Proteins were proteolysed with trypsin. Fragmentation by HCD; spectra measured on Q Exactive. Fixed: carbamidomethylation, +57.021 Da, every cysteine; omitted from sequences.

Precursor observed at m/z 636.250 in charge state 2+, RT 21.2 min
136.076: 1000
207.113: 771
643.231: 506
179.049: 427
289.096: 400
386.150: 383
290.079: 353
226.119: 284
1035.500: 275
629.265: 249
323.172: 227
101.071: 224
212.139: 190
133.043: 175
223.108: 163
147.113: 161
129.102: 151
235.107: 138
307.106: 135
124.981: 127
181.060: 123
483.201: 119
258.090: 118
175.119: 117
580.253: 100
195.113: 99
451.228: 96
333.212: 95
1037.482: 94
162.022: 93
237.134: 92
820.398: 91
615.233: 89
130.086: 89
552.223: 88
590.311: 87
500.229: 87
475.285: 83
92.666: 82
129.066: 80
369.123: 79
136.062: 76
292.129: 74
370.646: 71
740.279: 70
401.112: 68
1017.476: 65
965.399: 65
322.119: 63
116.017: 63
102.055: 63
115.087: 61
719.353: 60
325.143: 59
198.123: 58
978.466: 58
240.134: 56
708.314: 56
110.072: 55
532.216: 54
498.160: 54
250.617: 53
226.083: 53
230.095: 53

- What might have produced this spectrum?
  CPQPCPPQQC 0.99

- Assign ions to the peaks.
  {"b5+": 643.231, "y1+": 179.049, "y2-H2O+": 289.096, "b3+": 386.150, "y2-NH3+": 290.079, "y5+": 629.265, "int. PQP": 323.172, "imm Q": 101.071, "a1+": 133.043, "y2+": 307.106, "b4+": 483.201, "b2+": 258.090, "int. PQPCP": 580.253, "int. PPQQ": 451.228, "a5+": 615.233, "b3-NH3+": 369.123, "b6+": 740.279, "b8+": 965.399, "int. PCPPQQ": 708.314, "y4+": 532.216, "a2+": 230.095}

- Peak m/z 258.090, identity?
  For m/z 258.090, the assignment is b2+: the first 2 residues (CP), charge 1+.